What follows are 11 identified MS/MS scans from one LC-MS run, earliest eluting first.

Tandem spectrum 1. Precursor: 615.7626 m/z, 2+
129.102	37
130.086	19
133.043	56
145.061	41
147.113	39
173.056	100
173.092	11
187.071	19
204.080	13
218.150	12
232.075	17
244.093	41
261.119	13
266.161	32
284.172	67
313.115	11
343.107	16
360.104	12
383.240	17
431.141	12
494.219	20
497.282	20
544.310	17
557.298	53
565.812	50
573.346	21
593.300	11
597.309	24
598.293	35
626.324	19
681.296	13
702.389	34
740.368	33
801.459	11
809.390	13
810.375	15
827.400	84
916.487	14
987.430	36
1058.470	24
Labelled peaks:
m/z 147.113: y1
m/z 284.172: y2
m/z 383.240: y3
m/z 497.282: y4
m/z 626.324: y5
m/z 740.368: y6
m/z 827.400: y7
m/z 987.430: y8
m/z 494.219: y8++
m/z 1058.470: y9
m/z 173.056: b1
m/z 244.093: b2
m/z 129.102: y1-H2O
m/z 130.086: y1-NH3
m/z 266.161: y2-H2O
m/z 809.390: y7-H2O
m/z 810.375: y7-NH3
m/z 145.061: a1
m/z 204.080: internal AC(+57.02)-CO
m/z 232.075: internal AC(+57.02)
m/z 133.043: Imm-C(cam)
Hits: {"(+43.01)-EAC(+57.02)SNENVHK": 0.99}
Monoisotopic mass: 1229.5095 Da | From protein: RNA-binding protein FXR2 (FXR2, P51116) | Location: 149-158

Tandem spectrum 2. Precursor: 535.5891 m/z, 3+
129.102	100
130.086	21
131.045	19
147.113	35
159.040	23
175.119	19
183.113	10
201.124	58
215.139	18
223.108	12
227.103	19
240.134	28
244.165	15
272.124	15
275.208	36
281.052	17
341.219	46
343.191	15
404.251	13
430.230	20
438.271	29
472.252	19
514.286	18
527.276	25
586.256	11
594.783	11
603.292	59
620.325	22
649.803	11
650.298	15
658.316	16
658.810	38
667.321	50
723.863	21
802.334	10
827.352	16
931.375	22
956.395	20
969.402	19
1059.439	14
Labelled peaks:
m/z 147.113: y1
m/z 275.208: y2
m/z 404.251: y3
m/z 620.325: y5
m/z 603.292: y10++
m/z 667.321: y11++
m/z 723.863: y12++
m/z 159.040: b1
m/z 272.124: b2
m/z 129.102: y1-H2O
m/z 130.086: y1-NH3
m/z 594.783: y10-NH3++
m/z 658.316: y11-H2O++
m/z 658.810: y11-NH3++
m/z 131.045: a1
Hits: {"(+43.01)-DLQGRDEQSEEKK": 0.99}
Monoisotopic mass: 1603.7438 Da | From protein: Myosin-9 (MYH9, P35579) | Location: 1572-1584

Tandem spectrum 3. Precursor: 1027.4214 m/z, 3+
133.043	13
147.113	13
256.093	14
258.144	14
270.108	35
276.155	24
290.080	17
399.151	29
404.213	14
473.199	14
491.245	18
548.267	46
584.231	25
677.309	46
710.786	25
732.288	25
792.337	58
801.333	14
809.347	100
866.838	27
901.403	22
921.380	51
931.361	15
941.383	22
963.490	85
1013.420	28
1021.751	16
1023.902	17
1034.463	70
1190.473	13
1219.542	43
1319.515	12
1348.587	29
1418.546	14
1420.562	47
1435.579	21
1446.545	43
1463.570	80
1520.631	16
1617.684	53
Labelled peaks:
m/z 147.113: y1
m/z 276.155: y2
m/z 404.213: y3
m/z 491.245: y4
m/z 548.267: y5
m/z 677.309: y6
m/z 792.337: y7
m/z 921.380: y8
m/z 1034.463: y9
m/z 1219.542: y11
m/z 1348.587: y12
m/z 1520.631: y14
m/z 1617.684: y15
m/z 809.347: y15++
m/z 1463.570: b12
m/z 732.288: b12++
m/z 866.838: b15++
m/z 931.361: b16++
m/z 1023.902: b18++
m/z 258.144: y2-H2O
m/z 256.093: b2-H2O
m/z 1446.545: b12-NH3
m/z 1435.579: a12
m/z 1021.751: p-NH3+++
m/z 270.108: internal PGD
m/z 290.080: internal EC(+57.02)
m/z 399.151: internal EPGD
m/z 584.231: internal PGDEGQ
m/z 133.043: Imm-C(cam)
Hits: {"(+43.01)-TEC(+57.02)EGKREDEGEPGDEGQLEDEGSQEK": 0.99}
Monoisotopic mass: 3079.2432 Da | From protein: Transcription elongation factor A protein-like 3 (TCEAL3, Q969E4) | Location: 42-68

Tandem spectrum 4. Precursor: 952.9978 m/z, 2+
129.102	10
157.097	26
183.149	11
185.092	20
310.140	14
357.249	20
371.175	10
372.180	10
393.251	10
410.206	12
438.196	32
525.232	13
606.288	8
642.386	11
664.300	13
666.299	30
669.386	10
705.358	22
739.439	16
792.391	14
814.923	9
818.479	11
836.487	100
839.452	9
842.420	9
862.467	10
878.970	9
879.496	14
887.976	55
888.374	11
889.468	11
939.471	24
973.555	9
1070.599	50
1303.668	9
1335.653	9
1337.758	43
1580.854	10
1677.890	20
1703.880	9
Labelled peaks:
m/z 357.249: y3
m/z 642.386: y6
m/z 739.439: y7
m/z 836.487: y8
m/z 973.555: y9
m/z 1070.599: y10
m/z 1337.758: y13
m/z 669.386: y13++
m/z 1580.854: y15
m/z 1677.890: y16
m/z 839.452: y16++
m/z 887.976: y17++
m/z 129.102: y1-H2O
m/z 818.479: y8-H2O
m/z 878.970: y17-H2O++
m/z 157.097: internal PS-CO
m/z 185.092: internal PS
m/z 310.140: internal PPD
m/z 438.196: internal PPDQ
m/z 606.288: internal PPDQPA
Hits: {"(+43.01)-SPPDQPAVPHPPPSTPIK": 0.99}
Monoisotopic mass: 1903.9792 Da | From protein: Alpha-adducin (ADD1, P35611) | Location: 600-617

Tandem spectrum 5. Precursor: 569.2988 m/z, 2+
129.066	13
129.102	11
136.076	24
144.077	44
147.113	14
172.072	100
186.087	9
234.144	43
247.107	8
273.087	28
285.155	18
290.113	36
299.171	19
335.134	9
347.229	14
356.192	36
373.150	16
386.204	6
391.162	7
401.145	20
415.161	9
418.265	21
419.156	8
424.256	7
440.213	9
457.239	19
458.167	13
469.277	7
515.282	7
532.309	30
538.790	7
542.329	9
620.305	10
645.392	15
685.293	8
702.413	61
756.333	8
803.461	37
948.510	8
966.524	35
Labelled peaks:
m/z 147.113: y1
m/z 234.144: y2
m/z 347.229: y3
m/z 418.265: y4
m/z 532.309: y5
m/z 645.392: y6
m/z 702.413: y7
m/z 803.461: y8
m/z 966.524: y9
m/z 172.072: b1
m/z 335.134: b2
m/z 129.102: y1-H2O
m/z 515.282: y5-NH3
m/z 948.510: y9-H2O
m/z 419.156: b3-NH3
m/z 144.077: a1
m/z 186.087: internal NA
m/z 285.155: internal GIN
m/z 299.171: internal INA
m/z 356.192: internal GINA
m/z 386.204: internal TGIN
m/z 136.076: Imm-Y
Hits: {"(+43.01)-QYTGINAISK": 0.99}
Monoisotopic mass: 1136.5826 Da | From protein: Actin-related protein 3 (ACTR3, P61158) | Location: 255-264

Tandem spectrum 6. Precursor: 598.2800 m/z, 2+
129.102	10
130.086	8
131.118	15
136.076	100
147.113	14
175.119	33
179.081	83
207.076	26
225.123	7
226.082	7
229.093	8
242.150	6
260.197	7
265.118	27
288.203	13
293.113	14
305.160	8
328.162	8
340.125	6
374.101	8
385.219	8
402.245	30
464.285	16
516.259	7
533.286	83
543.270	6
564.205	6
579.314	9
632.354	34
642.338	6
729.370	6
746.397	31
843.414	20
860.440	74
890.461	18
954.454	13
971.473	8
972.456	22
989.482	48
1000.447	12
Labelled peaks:
m/z 175.119: y1
m/z 288.203: y2
m/z 402.245: y3
m/z 533.286: y4
m/z 632.354: y5
m/z 746.397: y6
m/z 860.440: y7
m/z 989.482: y8
m/z 207.076: b1
m/z 564.205: b4
m/z 385.219: y3-NH3
m/z 516.259: y4-NH3
m/z 729.370: y6-NH3
m/z 843.414: y7-NH3
m/z 971.473: y8-H2O
m/z 972.456: y8-NH3
m/z 179.081: a1
m/z 229.093: internal NN
m/z 328.162: internal NNV
m/z 136.076: Imm-Y
Hits: {"(+43.01)-YENNVMNIR": 0.99}
Monoisotopic mass: 1194.5452 Da

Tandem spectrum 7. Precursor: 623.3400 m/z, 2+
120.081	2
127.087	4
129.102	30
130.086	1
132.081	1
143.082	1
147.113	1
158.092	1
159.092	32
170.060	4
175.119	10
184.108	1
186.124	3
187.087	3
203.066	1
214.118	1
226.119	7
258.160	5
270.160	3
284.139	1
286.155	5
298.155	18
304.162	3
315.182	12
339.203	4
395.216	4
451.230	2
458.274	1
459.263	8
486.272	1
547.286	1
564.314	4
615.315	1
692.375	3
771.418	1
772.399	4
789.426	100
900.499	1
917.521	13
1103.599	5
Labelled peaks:
m/z 175.119: y1
m/z 304.162: y2
m/z 451.230: y3
m/z 564.314: y4
m/z 692.375: y5
m/z 789.426: y6
m/z 395.216: y6++
m/z 917.521: y7
m/z 459.263: y7++
m/z 1103.599: y8
m/z 143.082: b1
m/z 158.092: y1-NH3
m/z 547.286: y4-NH3
m/z 771.418: y6-H2O
m/z 772.399: y6-NH3
m/z 900.499: y7-NH3
m/z 226.119: internal PQ
m/z 315.182: internal WK
m/z 339.203: internal PQL
m/z 486.272: internal PQLF
m/z 615.315: internal PQLFE
m/z 120.081: Imm-F
m/z 159.092: Imm-W
Hits: {"(+43.01)-VWKPQLFER": 0.99}
Monoisotopic mass: 1244.6666 Da | From protein: Large ribosomal subunit protein bL28m (MRPL28, Q13084) | Location: 104-112

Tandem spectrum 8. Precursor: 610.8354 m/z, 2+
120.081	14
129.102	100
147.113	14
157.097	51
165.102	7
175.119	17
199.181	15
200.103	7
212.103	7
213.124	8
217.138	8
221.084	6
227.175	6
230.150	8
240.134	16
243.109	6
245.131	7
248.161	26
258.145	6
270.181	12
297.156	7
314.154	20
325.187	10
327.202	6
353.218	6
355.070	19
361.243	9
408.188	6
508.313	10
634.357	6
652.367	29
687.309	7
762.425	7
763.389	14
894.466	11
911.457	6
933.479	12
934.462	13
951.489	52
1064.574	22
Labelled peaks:
m/z 147.113: y1
m/z 248.161: y2
m/z 361.243: y3
m/z 508.313: y4
m/z 652.367: y6
m/z 894.466: y8
m/z 951.489: y9
m/z 1064.574: y10
m/z 157.097: b1
m/z 270.181: b2
m/z 327.202: b3
m/z 230.150: y2-H2O
m/z 634.357: y6-H2O
m/z 933.479: y9-H2O
m/z 934.462: y9-NH3
m/z 129.102: a1
m/z 243.109: internal NQ
m/z 120.081: Imm-F
Hits: {"(+43.01)-ILGNQGSFLTK": 0.99}
Monoisotopic mass: 1219.6561 Da | From protein: T-cell surface glycoprotein CD4 (CD4, P01730) | Location: 61-71

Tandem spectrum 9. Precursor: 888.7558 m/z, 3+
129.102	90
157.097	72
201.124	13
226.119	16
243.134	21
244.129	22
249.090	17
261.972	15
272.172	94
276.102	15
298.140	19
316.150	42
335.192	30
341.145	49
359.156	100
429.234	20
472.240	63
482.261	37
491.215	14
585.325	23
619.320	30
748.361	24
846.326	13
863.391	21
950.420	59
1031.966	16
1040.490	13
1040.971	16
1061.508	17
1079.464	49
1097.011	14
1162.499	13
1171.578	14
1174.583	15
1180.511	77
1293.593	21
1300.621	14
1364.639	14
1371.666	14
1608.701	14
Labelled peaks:
m/z 335.192: y3
m/z 482.261: y4
m/z 619.320: y5
m/z 748.361: y6
m/z 863.391: y7
m/z 950.420: y8
m/z 1079.464: y9
m/z 1180.511: y10
m/z 1293.593: y11
m/z 1364.639: y12
m/z 1608.701: y14
m/z 1097.011: y19++
m/z 157.097: b1
m/z 244.129: b2
m/z 359.156: b3
m/z 472.240: b4
m/z 585.325: b5
m/z 1171.578: b10
m/z 1300.621: b11
m/z 1371.666: b12
m/z 1162.499: y10-H2O
m/z 1031.966: y18-NH3++
m/z 226.119: b2-H2O
m/z 341.145: b3-H2O
m/z 129.102: a1
m/z 243.134: internal LE
m/z 298.140: internal SDL-H2O
m/z 316.150: internal SDL
m/z 429.234: internal SDLL
Hits: {"(+43.01)-LSDLLEVDKDEALTESDEHFSTK": 0.99}
Monoisotopic mass: 2663.2450 Da | From protein: Trafficking protein particle complex subunit 10 (TRAPPC10, P48553) | Location: 1089-1111

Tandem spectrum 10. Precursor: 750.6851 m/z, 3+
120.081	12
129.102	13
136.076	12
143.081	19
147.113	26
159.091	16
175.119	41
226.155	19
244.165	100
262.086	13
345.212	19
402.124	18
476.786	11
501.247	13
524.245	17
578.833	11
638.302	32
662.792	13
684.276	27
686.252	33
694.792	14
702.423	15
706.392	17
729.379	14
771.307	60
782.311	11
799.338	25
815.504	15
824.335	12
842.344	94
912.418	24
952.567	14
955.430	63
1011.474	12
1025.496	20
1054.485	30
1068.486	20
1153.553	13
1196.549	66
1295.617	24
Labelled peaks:
m/z 175.119: y1
m/z 524.245: y4
m/z 684.276: y5
m/z 771.307: y6
m/z 842.344: y7
m/z 955.430: y8
m/z 143.081: b1
m/z 501.247: b4
m/z 638.302: b5
m/z 1011.474: b8
m/z 1068.486: b9
m/z 1196.549: b10
m/z 1295.617: b11
m/z 824.335: y7-H2O
m/z 120.081: Imm-F
m/z 159.091: Imm-W
Hits: {"(+43.01)-VTWAHPEFGQVLASC(+57.02)SFDR": 0.99}
Monoisotopic mass: 2249.0324 Da | From protein: Nucleoporin SEH1 (SEH1L, Q96EE3) | Location: 63-81

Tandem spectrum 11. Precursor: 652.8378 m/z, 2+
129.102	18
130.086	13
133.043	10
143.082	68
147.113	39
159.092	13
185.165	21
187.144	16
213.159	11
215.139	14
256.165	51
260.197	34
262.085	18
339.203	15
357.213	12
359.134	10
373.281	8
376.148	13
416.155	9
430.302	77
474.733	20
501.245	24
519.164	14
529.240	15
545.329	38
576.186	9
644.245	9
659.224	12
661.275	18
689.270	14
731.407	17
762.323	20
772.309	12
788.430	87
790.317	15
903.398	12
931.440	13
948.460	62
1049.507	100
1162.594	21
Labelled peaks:
m/z 147.113: y1
m/z 260.197: y2
m/z 373.281: y3
m/z 430.302: y4
m/z 545.329: y5
m/z 731.407: y6
m/z 788.430: y7
m/z 948.460: y8
m/z 474.733: y8++
m/z 1049.507: y9
m/z 1162.594: y10
m/z 143.082: b1
m/z 256.165: b2
m/z 357.213: b3
m/z 129.102: y1-H2O
m/z 130.086: y1-NH3
m/z 931.440: y8-NH3
m/z 339.203: b3-H2O
m/z 187.144: internal IT-CO
m/z 215.139: internal IT
m/z 262.085: internal TC(+57.02)
m/z 359.134: internal GWD
m/z 416.155: internal GWDG
m/z 519.164: internal C(+57.02)GWD
m/z 133.043: Imm-C(cam)
m/z 159.092: Imm-W
Hits: {"(+43.01)-VITC(+57.02)GWDGLIK": 0.99}
Monoisotopic mass: 1303.6595 Da | From protein: Pre-mRNA-processing factor 17 (CDC40, O60508) | Location: 566-576

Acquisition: Source organism: Homo sapiens. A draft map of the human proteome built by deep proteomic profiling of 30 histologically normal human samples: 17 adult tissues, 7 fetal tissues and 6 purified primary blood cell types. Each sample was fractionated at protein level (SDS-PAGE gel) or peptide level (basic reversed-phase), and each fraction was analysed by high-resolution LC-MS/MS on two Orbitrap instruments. Conditions of this sample: clinical group: histologically normal; time: adult; material: CD4+ T cells; extract: basic reversed-phase peptide fractionation; method: basic reversed-phase fractionation, LTQ Orbitrap Elite; fraction: 14. Proteolytic enzyme: trypsin. Note that fragmentation was by HCD.